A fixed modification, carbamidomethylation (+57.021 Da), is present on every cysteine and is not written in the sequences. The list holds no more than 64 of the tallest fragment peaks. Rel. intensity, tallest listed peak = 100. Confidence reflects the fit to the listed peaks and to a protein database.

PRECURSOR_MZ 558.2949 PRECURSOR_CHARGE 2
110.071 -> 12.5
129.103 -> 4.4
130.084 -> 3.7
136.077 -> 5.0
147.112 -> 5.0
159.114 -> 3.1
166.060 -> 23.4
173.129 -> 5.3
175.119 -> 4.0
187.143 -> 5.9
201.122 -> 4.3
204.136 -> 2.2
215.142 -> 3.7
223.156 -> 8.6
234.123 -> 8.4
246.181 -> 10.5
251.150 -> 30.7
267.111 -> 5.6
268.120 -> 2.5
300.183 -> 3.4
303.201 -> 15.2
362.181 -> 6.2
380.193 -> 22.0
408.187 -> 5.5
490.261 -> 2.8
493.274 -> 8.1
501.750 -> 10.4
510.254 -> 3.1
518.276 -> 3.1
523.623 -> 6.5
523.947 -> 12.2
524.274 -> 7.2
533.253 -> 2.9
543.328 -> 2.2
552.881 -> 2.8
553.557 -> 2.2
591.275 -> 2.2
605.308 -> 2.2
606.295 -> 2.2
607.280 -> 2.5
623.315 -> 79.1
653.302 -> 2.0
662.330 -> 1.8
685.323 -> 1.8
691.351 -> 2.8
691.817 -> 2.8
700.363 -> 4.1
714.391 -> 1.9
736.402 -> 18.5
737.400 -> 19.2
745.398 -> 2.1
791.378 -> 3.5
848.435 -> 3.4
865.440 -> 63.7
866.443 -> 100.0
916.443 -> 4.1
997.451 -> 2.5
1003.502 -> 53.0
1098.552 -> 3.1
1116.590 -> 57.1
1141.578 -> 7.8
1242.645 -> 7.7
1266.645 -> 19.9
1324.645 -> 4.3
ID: IHELPTSYR [confident]
Elemental formula: C50H78N14O15
Bond coverage: 5 of 8
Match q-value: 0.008
Protein match: Uncharacterized protein (A0A1Z5KZA0)
Residues: 30-38
Protein's organism: Ornithodoros moubata
Labelled peaks:
110.071 -> 12.5 <Imm-H>
129.103 -> 4.4 <n/a>
130.084 -> 3.7 <n/a>
136.077 -> 5.0 <Imm-Y>
147.112 -> 5.0 <n/a>
159.114 -> 3.1 <n/a>
166.060 -> 23.4 <n/a>
173.129 -> 5.3 <n/a>
175.119 -> 4.0 <y1>
187.143 -> 5.9 <n/a>
201.122 -> 4.3 <n/a>
204.136 -> 2.2 <n/a>
215.142 -> 3.7 <n/a>
223.156 -> 8.6 <a2>
234.123 -> 8.4 <n/a>
246.181 -> 10.5 <n/a>
251.150 -> 30.7 <b2>
267.111 -> 5.6 <n/a>
268.120 -> 2.5 <n/a>
300.183 -> 3.4 <n/a>
303.201 -> 15.2 <n/a>
362.181 -> 6.2 <b3-H2O>
380.193 -> 22.0 <b3>
408.187 -> 5.5 <y3-NH3>
490.261 -> 2.8 <n/a>
493.274 -> 8.1 <b4>
501.750 -> 10.4 <y8++>
510.254 -> 3.1 <n/a>
518.276 -> 3.1 <n/a>
523.623 -> 6.5 <n/a>
523.947 -> 12.2 <n/a>
524.274 -> 7.2 <n/a>
533.253 -> 2.9 <n/a>
543.328 -> 2.2 <n/a>
552.881 -> 2.8 <n/a>
553.557 -> 2.2 <n/a>
591.275 -> 2.2 <n/a>
605.308 -> 2.2 <y5-H2O>
606.295 -> 2.2 <y5-NH3>
607.280 -> 2.5 <n/a>
623.315 -> 79.1 <y5>
653.302 -> 2.0 <n/a>
662.330 -> 1.8 <n/a>
685.323 -> 1.8 <n/a>
691.351 -> 2.8 <n/a>
691.817 -> 2.8 <n/a>
700.363 -> 4.1 <n/a>
714.391 -> 1.9 <n/a>
736.402 -> 18.5 <y6>
737.400 -> 19.2 <n/a>
745.398 -> 2.1 <n/a>
791.378 -> 3.5 <n/a>
848.435 -> 3.4 <n/a>
865.440 -> 63.7 <y7>
866.443 -> 100.0 <n/a>
916.443 -> 4.1 <n/a>
997.451 -> 2.5 <n/a>
1003.502 -> 53.0 <n/a>
1098.552 -> 3.1 <n/a>
1116.590 -> 57.1 <n/a>
1141.578 -> 7.8 <n/a>
1242.645 -> 7.7 <n/a>
1266.645 -> 19.9 <n/a>
1324.645 -> 4.3 <n/a>

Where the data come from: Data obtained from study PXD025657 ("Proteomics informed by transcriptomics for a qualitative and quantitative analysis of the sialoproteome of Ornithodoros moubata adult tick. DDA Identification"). Taxon: Ornithodoros moubata. The sample: material: saliva; time: adult. Proteins were digested with trypsin. Spectrometer: TripleTOF 6600.